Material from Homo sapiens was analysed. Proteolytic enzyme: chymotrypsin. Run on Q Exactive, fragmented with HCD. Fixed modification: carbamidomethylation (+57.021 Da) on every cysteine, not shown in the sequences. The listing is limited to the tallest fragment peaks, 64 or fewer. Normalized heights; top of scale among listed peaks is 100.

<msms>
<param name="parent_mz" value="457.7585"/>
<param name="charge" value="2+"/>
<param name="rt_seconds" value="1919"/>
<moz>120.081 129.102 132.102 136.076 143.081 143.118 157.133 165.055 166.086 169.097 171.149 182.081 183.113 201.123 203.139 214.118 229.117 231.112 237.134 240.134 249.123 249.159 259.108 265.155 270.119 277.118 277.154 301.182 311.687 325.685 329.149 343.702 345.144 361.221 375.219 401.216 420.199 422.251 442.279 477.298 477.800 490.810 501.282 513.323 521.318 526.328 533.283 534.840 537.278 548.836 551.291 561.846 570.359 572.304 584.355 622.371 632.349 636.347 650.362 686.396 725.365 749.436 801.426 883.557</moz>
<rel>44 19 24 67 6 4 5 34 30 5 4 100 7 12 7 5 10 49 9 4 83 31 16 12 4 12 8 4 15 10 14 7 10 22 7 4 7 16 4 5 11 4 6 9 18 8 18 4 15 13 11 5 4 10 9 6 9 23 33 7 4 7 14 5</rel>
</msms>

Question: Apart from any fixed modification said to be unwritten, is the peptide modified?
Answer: None to report.

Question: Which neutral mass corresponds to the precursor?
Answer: (m/z − 1.00728) × 2 = 913.502 Da.

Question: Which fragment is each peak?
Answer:
166.086  y1 +F
265.155  y2 +V
501.282  y4 +HV
686.396  y6 +GK
343.702  y6(2+)
801.426  y7 +D
401.216  y7(2+)
229.117  b2 +LD
551.291  b5 +GKH
650.362  b6 +V
325.685  b6(2+)
749.436  b7 +V
375.219  b7(2+)
533.283  b5-18
632.349  b6-18
201.123  a2
622.371  a6
422.251  internal GKHV
120.081  Imm-F

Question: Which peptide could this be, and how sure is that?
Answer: LDGKHVVF 99%

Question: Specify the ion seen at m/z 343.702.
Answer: The peak at m/z 343.702 belongs to y6(2+), i.e. the last 6 residues (GKHVVF), charge 2+.